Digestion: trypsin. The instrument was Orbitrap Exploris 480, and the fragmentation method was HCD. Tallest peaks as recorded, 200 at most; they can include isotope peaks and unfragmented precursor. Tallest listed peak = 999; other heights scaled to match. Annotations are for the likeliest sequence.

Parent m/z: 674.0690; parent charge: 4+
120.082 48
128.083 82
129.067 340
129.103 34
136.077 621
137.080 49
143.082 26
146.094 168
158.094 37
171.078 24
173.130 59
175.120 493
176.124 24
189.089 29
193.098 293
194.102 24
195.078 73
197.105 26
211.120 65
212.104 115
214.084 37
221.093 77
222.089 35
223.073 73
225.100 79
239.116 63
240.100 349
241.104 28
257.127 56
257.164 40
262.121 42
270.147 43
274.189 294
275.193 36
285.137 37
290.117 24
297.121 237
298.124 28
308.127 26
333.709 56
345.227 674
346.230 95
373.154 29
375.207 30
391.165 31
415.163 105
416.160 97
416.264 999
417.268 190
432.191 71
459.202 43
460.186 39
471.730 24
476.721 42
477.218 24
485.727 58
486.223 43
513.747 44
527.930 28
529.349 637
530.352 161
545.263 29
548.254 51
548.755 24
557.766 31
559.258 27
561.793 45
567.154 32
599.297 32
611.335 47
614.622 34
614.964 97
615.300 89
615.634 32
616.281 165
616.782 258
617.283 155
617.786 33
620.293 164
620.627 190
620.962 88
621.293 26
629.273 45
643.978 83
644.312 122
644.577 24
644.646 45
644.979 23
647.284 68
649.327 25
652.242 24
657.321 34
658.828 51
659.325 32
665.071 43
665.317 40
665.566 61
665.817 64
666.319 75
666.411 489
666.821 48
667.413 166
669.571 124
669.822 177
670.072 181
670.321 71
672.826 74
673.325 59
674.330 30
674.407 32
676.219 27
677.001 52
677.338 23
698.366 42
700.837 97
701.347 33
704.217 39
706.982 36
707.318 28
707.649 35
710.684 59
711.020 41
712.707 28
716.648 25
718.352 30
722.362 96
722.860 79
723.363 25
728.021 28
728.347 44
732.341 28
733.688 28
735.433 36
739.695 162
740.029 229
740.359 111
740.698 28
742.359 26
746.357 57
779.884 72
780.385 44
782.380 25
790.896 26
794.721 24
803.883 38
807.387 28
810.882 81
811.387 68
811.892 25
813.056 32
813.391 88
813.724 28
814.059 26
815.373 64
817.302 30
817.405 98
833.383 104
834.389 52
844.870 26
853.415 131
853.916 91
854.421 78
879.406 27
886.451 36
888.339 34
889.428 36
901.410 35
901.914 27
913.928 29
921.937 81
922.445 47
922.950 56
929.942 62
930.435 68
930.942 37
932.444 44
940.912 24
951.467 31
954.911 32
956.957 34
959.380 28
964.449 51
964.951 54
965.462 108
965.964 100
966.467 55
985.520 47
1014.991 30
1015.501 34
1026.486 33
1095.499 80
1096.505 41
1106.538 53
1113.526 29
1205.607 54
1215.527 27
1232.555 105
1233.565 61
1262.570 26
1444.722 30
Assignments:
175.12: y1
274.19: y2
345.23: y3
416.26: y4
529.35: y5
666.41: y6
333.71: y6²⁺
817.41: y7
1095.50: y9
548.25: y9²⁺
1232.56: y10
616.78: y10²⁺
666.32: y11²⁺
1444.72: y12
779.88: y13²⁺
853.42: y14²⁺
614.96: y15³⁺
965.46: y16²⁺
643.98: y16³⁺
1014.99: y17²⁺
677.00: y17³⁺
710.68: y18³⁺
739.70: y19³⁺
813.06: y21³⁺
257.13: b2
158.09: y1-NH3
257.16: y2-NH3
1215.53: y10-NH3
956.96: y16-NH3²⁺
239.12: b2-H2O
240.10: b2-NH3
297.12: b3-NH3
459.20: b4-H2O
460.19: b4-NH3
647.28: b6-H2O
746.36: b7-H2O
833.38: b8-H2O
485.73: b9-H2O²⁺
559.26: b10-H2O²⁺
616.28: b11-H2O²⁺
722.36: b13-H2O²⁺
790.90: b14-H2O²⁺
929.94: b16-H2O²⁺
669.57: parent-H2O⁴⁺
669.82: parent-NH3⁴⁺
143.08: internal AA
171.08: internal ST-H2O
189.09: internal ST
193.10: internal GY-CO
197.11: internal SH-CO
221.09: internal GY
225.10: internal SH
262.12: internal FN
285.14: internal HF
290.12: internal GYS-H2O
308.13: internal GYS
375.21: internal FNI
416.16: internal HYD
567.15: internal HYDC[Trioxidation]
120.08: F immonium
136.08: Y immonium
137.08: Y immonium iso1
176.12: y1 iso1
194.10: internal GY-CO iso1
241.10: b2-NH3 iso1
275.19: y2 iso1
298.12: b3-NH3 iso1
346.23: y3 iso1
417.27: y4 iso1
530.35: y5 iso1
548.76: y9²⁺ iso1
615.30: y15³⁺ iso1
615.63: y15³⁺ iso2
617.28: y10²⁺ iso1
617.79: y10²⁺ iso2
644.31: y16³⁺ iso1
644.65: y16³⁺ iso2
644.98: y16³⁺ iso3
666.82: y11²⁺ iso1
667.41: y6 iso1
670.07: parent-NH3⁴⁺ iso1
670.32: parent-NH3⁴⁺ iso2
677.34: y17³⁺ iso1
711.02: y18³⁺ iso1
722.86: b13-H2O²⁺ iso1
723.36: b13-H2O²⁺ iso2
740.03: y19³⁺ iso1
740.36: y19³⁺ iso2
740.70: y19³⁺ iso3
780.39: y13²⁺ iso1
813.39: y21³⁺ iso1
813.72: y21³⁺ iso2
814.06: y21³⁺ iso3
834.39: b8-H2O iso1
853.92: y14²⁺ iso1
854.42: y14²⁺ iso2
930.44: b16-H2O²⁺ iso1
930.94: b16-H2O²⁺ iso2
965.96: y16²⁺ iso1
966.47: y16²⁺ iso2
1015.50: y17²⁺ iso1
1096.51: y9 iso1
1233.57: y10 iso1
Best candidate: QQGYSTVSHFNIVHYDC[Trioxidation]HLAAVR (probable)
Molecular formula: C117H173N35O37S | Intensity explained: 70% | Neutral mass: 2692.247 Da | Order not shown by the fragments: G3-Y4, Y15-D16